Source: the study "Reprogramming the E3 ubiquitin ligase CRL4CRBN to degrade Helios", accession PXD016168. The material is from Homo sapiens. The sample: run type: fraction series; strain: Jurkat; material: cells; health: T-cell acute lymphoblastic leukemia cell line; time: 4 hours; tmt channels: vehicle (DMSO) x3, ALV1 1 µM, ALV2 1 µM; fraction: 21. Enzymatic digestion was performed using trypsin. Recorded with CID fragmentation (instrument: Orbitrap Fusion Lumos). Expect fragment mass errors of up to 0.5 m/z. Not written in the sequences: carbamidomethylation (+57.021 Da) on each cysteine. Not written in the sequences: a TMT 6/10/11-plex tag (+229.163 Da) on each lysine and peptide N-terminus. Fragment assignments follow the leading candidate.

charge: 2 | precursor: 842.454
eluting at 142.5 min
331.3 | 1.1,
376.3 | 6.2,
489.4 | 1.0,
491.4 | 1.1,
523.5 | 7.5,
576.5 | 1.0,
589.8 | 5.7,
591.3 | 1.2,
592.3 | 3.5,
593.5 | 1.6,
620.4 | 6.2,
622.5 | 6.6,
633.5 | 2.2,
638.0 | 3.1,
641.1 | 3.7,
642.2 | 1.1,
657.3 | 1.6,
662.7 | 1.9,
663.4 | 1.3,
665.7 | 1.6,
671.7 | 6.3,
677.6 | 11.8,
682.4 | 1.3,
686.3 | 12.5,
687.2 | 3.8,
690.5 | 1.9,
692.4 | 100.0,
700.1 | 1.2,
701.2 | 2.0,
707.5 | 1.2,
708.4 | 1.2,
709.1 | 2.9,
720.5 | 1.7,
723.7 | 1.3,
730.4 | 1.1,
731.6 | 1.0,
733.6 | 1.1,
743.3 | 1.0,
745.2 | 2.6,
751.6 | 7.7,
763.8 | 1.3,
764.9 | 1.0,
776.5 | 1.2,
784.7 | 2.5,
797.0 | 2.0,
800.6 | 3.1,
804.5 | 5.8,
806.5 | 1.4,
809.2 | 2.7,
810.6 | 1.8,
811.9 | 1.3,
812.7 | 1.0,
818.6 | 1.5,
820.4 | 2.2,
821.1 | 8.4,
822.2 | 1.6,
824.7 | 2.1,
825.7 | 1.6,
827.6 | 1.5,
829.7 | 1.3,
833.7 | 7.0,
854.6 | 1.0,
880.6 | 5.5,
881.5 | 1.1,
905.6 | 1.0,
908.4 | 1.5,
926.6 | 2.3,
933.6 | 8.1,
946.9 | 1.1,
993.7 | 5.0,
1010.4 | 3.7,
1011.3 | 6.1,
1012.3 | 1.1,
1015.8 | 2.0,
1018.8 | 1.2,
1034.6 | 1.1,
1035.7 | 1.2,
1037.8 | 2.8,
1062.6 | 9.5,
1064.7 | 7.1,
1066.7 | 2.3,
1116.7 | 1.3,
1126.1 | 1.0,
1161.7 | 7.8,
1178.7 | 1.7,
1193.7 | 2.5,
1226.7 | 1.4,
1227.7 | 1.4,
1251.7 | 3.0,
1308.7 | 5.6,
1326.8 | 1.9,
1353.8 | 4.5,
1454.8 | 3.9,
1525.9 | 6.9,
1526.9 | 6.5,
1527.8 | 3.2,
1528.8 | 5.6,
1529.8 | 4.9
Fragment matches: y1 +K 376.3; y2 +F 523.5; y3 +V 622.5; y4 +E 751.6; y5 +E 880.6; y6 +L 993.7; y7 +A 1064.7; y8 +E 1193.7; y9 +C 1353.8; y9 2+ 677.6; b3 +TCE 620.4; b5 +AL 804.5; b6 +E 933.6; b7 +E 1062.6; b8 +V 1161.7; b9 +F 1308.7; precursor-H2O 2+ 833.7; y5 isotope 881.5
Suggested sequence: TCEALEEVFK
Reliability: very strong, 99%
Theoretical neutral mass: 1682.8955 Da; Share of listed intensity explained: 29%; Backbone bonds with an ion: 9 of 9; Source protein: Protein phosphatase 1 regulatory subunit 37 (PPP1R37, O75864); Protein positions: 123-132; Taxon: Homo sapiens; Stretches of unproven order: none